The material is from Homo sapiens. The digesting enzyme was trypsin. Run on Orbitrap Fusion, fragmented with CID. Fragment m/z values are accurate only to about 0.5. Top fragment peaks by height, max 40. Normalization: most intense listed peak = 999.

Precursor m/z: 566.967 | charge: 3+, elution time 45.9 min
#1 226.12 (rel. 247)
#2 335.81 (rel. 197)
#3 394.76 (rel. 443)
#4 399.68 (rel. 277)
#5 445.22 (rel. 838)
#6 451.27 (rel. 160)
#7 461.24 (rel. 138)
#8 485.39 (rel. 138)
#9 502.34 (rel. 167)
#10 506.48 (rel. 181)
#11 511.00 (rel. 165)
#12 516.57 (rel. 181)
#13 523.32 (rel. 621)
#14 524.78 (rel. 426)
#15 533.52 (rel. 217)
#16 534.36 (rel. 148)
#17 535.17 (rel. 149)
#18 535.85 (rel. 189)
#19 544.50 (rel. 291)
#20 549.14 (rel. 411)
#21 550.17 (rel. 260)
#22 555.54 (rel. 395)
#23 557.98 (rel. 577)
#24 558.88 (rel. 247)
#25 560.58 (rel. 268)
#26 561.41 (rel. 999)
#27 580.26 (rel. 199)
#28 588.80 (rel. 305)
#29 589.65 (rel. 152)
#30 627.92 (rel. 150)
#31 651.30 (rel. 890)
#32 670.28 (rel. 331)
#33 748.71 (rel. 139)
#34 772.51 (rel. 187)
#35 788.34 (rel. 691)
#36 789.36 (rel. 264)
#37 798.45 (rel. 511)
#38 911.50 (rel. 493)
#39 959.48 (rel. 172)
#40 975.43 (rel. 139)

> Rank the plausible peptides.
[TMT6plex]-SQPQQLHQGQYR
Certainty: 0.99

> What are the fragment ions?
  523.32 y4
  651.30 y5
  788.34 y6
  394.76 y6++
  451.27 y7++
  627.92 y10++
  445.22 b2
  670.28 b4
  335.81 b4++
  798.45 b5
  399.68 b5++
  911.50 b6
  524.78 b7++
  588.80 b8++
  580.26 b8-NH3++ or b8-H2O++
  789.36 y6 13C

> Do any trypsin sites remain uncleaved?
None present.

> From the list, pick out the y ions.
y4, y5, y6, y7 and y10.